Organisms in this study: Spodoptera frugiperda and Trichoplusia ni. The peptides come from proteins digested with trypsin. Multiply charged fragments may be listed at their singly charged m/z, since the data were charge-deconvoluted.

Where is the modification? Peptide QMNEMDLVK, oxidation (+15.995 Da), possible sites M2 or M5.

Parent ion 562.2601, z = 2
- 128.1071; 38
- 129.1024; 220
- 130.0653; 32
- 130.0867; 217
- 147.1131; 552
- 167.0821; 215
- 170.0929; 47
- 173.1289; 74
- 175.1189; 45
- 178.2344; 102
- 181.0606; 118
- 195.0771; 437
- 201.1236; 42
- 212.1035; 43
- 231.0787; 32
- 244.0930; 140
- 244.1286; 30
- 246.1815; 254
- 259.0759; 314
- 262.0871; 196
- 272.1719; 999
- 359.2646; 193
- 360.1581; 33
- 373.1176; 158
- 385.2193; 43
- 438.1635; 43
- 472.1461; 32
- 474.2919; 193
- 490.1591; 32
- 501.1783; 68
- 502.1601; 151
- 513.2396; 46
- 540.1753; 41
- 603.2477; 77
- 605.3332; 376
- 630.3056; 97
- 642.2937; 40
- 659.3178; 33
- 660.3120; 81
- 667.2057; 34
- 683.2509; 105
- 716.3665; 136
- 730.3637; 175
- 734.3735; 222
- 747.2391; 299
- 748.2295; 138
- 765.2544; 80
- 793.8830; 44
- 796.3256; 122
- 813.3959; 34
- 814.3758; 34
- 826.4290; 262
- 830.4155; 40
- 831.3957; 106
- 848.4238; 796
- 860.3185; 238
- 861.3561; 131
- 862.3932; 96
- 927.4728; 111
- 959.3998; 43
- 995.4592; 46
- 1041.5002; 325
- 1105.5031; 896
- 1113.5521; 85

The modification is assigned to M2: QM(ox)NEMDLVK. The modification must be on M2, not on M5, to fit y5 at 605.3332, y6 at 734.3735 and y7 at 848.4238.

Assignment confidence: very strong
Identified fragments: 129.10 y1-H2O | 130.09 y1-NH3 | 147.11 y1 | 212.10 b2-CH4SO | 244.09 int NE | 246.18 y2 | 259.08 b2-NH3 | 262.09 int M(ox)N | 359.26 y3 | 360.16 int MDL | 373.12 b3-NH3 | 474.29 y4 | 490.16 int NEMD | 501.18 b4-H2O | 502.16 b4-NH3 | 605.33 y5 | 716.37 y6-H2O | 734.37 y6 | 747.24 b6-H2O | 748.23 b6-NH3 | 765.25 b6 | 830.42 y7-H2O | 831.40 y7-NH3 | 848.42 y7 | 959.40 b8-H2O | 995.46 y8